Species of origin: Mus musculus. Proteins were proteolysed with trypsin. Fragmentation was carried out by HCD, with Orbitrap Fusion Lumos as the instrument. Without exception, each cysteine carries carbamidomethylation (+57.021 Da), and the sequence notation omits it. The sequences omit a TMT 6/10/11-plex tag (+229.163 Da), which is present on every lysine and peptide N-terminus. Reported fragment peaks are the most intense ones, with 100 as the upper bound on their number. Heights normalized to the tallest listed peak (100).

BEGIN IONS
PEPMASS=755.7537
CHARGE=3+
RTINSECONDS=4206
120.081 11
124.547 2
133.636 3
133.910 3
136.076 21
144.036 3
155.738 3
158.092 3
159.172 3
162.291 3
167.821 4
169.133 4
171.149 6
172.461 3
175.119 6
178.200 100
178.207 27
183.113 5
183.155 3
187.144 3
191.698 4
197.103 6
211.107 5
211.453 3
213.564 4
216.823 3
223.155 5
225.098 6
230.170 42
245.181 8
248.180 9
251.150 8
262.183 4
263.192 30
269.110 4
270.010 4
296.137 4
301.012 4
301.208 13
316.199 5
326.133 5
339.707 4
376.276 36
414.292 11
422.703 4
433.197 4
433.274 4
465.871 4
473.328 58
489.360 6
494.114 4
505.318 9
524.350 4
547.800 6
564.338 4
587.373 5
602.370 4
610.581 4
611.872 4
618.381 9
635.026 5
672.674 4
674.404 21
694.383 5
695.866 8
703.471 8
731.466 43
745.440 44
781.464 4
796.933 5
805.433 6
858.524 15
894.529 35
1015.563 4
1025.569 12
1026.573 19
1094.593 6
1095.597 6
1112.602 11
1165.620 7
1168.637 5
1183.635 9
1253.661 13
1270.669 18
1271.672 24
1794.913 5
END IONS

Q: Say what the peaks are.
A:
  473.328 y2+
  745.440 y5+
  731.466 b5+
  230.170 cleaved tag
  376.276 y1+
  894.529 b6+
  1271.672 b10+ isotope
  674.404 y4+
  136.076 imm Y
  1270.669 b10+
  858.524 y6+
  301.208 b1+
  1025.569 b7+
  120.081 imm F
  414.292 b2+
  1112.602 b8+
  1183.635 b9+
  618.381 b4+
  251.150 internal HI
  703.471 a5+
  1165.620 b9-H2O+
  225.098 internal SH
  1095.597 b8-H2O+ isotope
  197.103 internal SH-CO
  1094.593 b8-H2O+
  223.155 internal HI-CO
  587.373 y3+
  296.137 internal ASH

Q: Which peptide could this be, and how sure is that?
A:
  ALFGLYMSASHIASNPK [high, 99%]

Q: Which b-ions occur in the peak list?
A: b1, b2, b4, b5, b6, b7, b8, b9 and b10.

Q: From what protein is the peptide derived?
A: ER membrane protein complex subunit 2 (Emc2, Q9CRD2), residues 228 to 244.

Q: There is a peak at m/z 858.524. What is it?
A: At m/z 858.524: y6+, corresponding to the last 6 residues (IASNPK), charge 1+.

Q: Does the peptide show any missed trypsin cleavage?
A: No.